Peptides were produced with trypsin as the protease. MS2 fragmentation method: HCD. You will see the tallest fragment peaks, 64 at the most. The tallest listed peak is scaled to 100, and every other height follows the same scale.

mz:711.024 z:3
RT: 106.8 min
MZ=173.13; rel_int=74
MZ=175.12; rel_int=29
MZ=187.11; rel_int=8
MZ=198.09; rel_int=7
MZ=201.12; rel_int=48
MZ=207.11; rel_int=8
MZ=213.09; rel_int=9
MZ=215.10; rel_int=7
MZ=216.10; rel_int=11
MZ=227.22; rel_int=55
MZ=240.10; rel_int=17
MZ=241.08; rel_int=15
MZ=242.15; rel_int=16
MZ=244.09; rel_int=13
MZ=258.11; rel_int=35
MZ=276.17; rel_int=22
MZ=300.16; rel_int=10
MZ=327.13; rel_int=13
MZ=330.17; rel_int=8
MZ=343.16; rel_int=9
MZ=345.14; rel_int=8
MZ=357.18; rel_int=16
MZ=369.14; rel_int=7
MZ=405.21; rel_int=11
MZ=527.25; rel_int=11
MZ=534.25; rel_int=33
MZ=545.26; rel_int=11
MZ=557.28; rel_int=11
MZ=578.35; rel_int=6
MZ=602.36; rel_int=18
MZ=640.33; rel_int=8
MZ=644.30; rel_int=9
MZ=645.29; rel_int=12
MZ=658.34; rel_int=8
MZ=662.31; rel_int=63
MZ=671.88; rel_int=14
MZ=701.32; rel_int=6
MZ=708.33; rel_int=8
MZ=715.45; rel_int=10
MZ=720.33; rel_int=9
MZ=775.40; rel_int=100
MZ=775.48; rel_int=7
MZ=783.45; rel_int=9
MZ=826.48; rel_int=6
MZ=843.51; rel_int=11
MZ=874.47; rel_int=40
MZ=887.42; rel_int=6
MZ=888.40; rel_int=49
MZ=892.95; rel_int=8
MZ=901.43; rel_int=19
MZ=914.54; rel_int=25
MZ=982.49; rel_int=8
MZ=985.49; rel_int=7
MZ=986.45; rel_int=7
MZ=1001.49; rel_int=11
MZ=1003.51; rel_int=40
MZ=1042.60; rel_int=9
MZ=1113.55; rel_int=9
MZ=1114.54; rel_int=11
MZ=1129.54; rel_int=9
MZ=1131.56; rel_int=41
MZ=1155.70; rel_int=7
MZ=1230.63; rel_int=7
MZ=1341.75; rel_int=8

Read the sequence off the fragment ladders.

The precursor, m/z 711.024 with charge state 3+, has neutral mass 2130.050 Da.

y-ion series, C-terminus onward, starting at 19.018 (water plus a proton):
y1 175.12: +156.10 = R
y2 276.17: +101.05 = T
y3 405.21: +129.04 = E
y4 534.25: +129.04 = E
y5 662.31: +128.06 = Q
y6 775.40: +113.09 = L/I
y7 874.47: +99.07 = V
y8 1003.51: +129.04 = E
y9 1131.56: +128.05 = Q
y10 1230.63: +99.07 = V
How far from the last y ion to MH+? 900.43 = a gap, not read here

b series, reading in from the N-terminus, initial value a proton (1.007):
b2 201.12: +200.11 = a gap that may be L/I + S, or T + V (this step gives no order)
b3 330.17: +129.05 = E
b5 545.26: +215.09 = a gap that may be N + T, or Q + S (this step gives no order)
b6 658.34: +113.08 = L/I
b8 901.43: +243.09 = a gap that may be D + Q, or E + N, or G + W (this step gives no order)

Reading, N- to C-terminus: <200.11>E<215.09>L<243.09>VQEVLQEETR (unresolved stretches are given as masses). Each L may be isoleucine.

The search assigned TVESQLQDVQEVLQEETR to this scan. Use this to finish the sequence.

- TV: calculated 200.116, observed 200.11
- SQ: calculated 215.091, observed 215.09
- QD: calculated 243.086, observed 243.09
The whole peptide comes to 2130.044 Da, against 2130.050 measured.

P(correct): 0.99
Assigned peaks:
175.12 → y1 +R
276.17 → y2 +T
405.21 → y3 +E
534.25 → y4 +E
662.31 → y5 +Q
775.40 → y6 +L
874.47 → y7 +V
1003.51 → y8 +E
1131.56 → y9 +Q
1230.63 → y10 +V
201.12 → b2 +TV
330.17 → b3 +E
545.26 → b5 +SQ
658.34 → b6 +L
901.43 → b8 +QD
644.30 → y5-H2O
645.29 → y5-NH3
985.49 → y8-H2O
1113.55 → y9-H2O
1114.54 → y9-NH3
557.28 → y9-H2O(2+)
527.25 → b5-H2O
640.33 → b6-H2O
982.49 → b9-H2O
173.13 → a2
187.11 → internal-DV-CO
198.09 → internal-SQ-H2O
215.10 → internal-DV
216.10 → internal-SQ
240.10 → internal-QE-H2O
242.15 → internal-QL
244.09 → internal-QD
258.11 → internal-QE
327.13 → internal-ESQ-H2O
343.16 → internal-QDV
345.14 → internal-ESQ
357.18 → internal-LQD